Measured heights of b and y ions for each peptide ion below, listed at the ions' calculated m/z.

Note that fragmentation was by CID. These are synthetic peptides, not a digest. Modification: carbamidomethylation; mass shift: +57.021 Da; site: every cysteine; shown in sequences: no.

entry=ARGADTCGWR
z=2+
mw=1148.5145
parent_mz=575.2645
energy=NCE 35
               Mass  Relative intensity          annotation
===========================================================
            175.119                 4.0                  y1
            228.146                 7.0                  b2
            285.167                 2.0                  b3
            356.204                 2.0                  b4
            361.198                 2.0                  y2
            418.220                 6.0                  y3
            461.695                 1.0                y8^2
            471.231                87.0                  b5
            488.209                 4.0                b9^2
            539.746                 5.0                y9^2
            679.298               100.0                  y5
            732.309                 8.0                  b7
            789.331                13.0                  b8
            794.325                 7.0                  y6
            865.362                 4.0                  y7
            922.384                32.0                  y8
            975.410                15.0                  b9
//

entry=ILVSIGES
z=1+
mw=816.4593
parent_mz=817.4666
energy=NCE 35
               Mass  Relative intensity          annotation
===========================================================
            292.114                 2.0                  y3
            326.244                 3.0                  b3
            405.198                17.2                  y4
            413.276                22.2                  b4
            492.230                48.5                  y5
            526.360                42.4                  b5
            583.381                17.2                  b6
            591.298                42.4                  y6
            704.383                 1.0                  y7
            712.424               100.0                  b7
//

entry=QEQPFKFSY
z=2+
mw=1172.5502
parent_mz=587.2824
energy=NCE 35
               Mass  Relative intensity          annotation
===========================================================
            182.081                10.0                  y1
            258.108                10.0                  b2
            269.113                15.0                  y2
            386.167                19.0                  b3
            394.703                 9.0                y6^2
            416.182                17.0                  y3
            453.229                 1.0                b7^2
            458.732                 3.0                y7^2
            483.220                 5.0                  b4
            496.745                17.0                b8^2
            544.277                23.0                  y4
            630.288                 7.0                  b5
            691.345                 5.0                  y5
            758.383                 8.0                  b6
            788.398               100.0                  y6
            905.452                 7.0                  b7
            916.456                10.0                  y7
            992.484                11.0                  b8
//

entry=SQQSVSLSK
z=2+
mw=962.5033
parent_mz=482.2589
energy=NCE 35
               Mass  Relative intensity          annotation
===========================================================
            147.113                 2.0                  y1
            216.098                37.0                  b2
            234.145                 9.0                  y2
            344.156                 9.0                  b3
            347.229                 6.0                  y3
            374.714                 4.0                y7^2
            431.188                 4.0                  b4
            434.261                21.0                  y4
            438.743                 4.0                y8^2
            530.257                 4.0                  b5
            533.329                 8.0                  y5
            617.289                 3.0                  b6
            620.361                38.0                  y6
            730.373                 8.0                  b7
            748.420               100.0                  y7
            817.405                 3.0                  b8
//

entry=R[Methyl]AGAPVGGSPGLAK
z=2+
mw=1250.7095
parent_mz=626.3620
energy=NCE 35
               Mass  Relative intensity          annotation
===========================================================
            218.150                11.0                  y2
            242.161                 2.0                  b2
            299.183                 1.0                  b3
            312.185                 2.0                b7^2
            331.234                 4.0                  y3
            340.696                 2.0                b8^2
            370.220                 8.0                  b4
            384.212                 4.0                b9^2
            388.255                 3.0                  y4
            432.738                 2.0               b10^2
            441.756                 2.0               y10^2
            461.249                17.0               b11^2
            467.272                 9.0                  b5
            485.308                55.0                  y5
            517.791                 7.0               b12^2
            541.304                 1.0               y13^2
            553.309                 5.0               b13^2
            566.341                20.0                  b6
            572.340                 5.0                  y6
            680.384                13.0                  b8
            686.383                 9.0                  y8
            767.416               100.0                  b9
            785.452                 1.0                  y9
            864.469                 3.0                 b10
            882.504                 8.0                 y10
            921.490                27.0                 b11
            953.541                 1.0                 y11
           1010.563                 2.0                 y12
           1034.574                46.0                 b12
           1081.600                 5.0                 y13
           1105.611                47.0                 b13
//

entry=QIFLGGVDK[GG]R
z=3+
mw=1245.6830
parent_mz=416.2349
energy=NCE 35
               Mass  Relative intensity          annotation
===========================================================
            175.119                 7.0                  y1
            209.132                 8.0                y2^2
            242.150                 4.0                  b2
            266.646                21.0                y3^2
            316.180                16.0                y4^2
            344.690                20.0                y5^2
            373.201               100.0                y6^2
            389.218                 4.0                  b3
            417.257                 4.0                  y2
            429.743                29.0                y7^2
            502.302                 8.0                  b4
            503.277                44.0                y8^2
            532.284                57.0                  y3
            536.793                 2.0                b9^2
            559.324                 5.0                  b5
            616.345                42.0                  b6
            631.352                 3.0                  y4
            688.374                 2.0                  y5
            715.414                 1.0                  b7
            745.395                 5.0                  y6
//

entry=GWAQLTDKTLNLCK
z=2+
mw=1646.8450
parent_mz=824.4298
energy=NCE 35
               Mass  Relative intensity          annotation
===========================================================
            244.108                 5.0                  b2
            307.143                15.0                  y2
            315.145                 6.0                  b3
            420.228                 8.0                  y3
            443.204                 4.0                  b4
            501.256                 2.0                b9^2
            534.270                13.0                  y4
            546.790                 1.0                y9^2
            556.288                 9.0                  b5
            557.798                 3.0               b10^2
            603.332                 5.0               y10^2
            614.820                 2.0               b11^2
            647.354                11.0                  y5
            657.336                 9.0                  b6
            667.361                13.0               y11^2
            671.362                 6.0               b12^2
            702.879               100.0               y12^2
            748.402                23.0                  y6
            751.377                 6.0               b13^2
            772.362                15.0                  b7
            795.919                 9.0               y13^2
            876.497                53.0                  y7
            900.457                 3.0                  b8
            991.524                22.0                  y8
           1001.505                 9.0                  b9
           1092.572                55.0                  y9
           1114.589                14.0                 b10
           1205.656                29.0                 y10
           1228.632                14.0                 b11
           1333.714                 5.0                 y11
           1341.716                19.0                 b12
           1404.752                 5.0                 y12
           1501.747                 6.0                 b13
//

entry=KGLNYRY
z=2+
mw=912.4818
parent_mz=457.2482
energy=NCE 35
               Mass  Relative intensity          annotation
===========================================================
            182.081                 3.0                  y1
            186.124                 1.5                  b2
            299.208                 1.5                  b3
            338.182                 3.0                  y2
            366.711                 9.0                b6^2
            501.246                 9.0                  y3
            615.289                19.4                  y4
            728.373                16.4                  y5
            785.394               100.0                  y6
//

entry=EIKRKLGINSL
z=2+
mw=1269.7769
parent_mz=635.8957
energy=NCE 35
               Mass  Relative intensity          annotation
===========================================================
            333.177                 8.7                  y3
            469.811                13.0                b8^2
            503.282                 8.7                  y5
            514.832                17.4                y9^2
            527.330                60.9                  b4
            570.348               100.0               b10^2
            571.374                69.6               y10^2
            616.366                 8.7                  y6
            655.425                17.4                  b5
            744.461                 8.7                  y7
            768.509                34.8                  b6
            825.531                 8.7                  b7
            900.562                13.0                  y8
            938.615                30.4                  b8
           1028.657                 4.3                  y9
//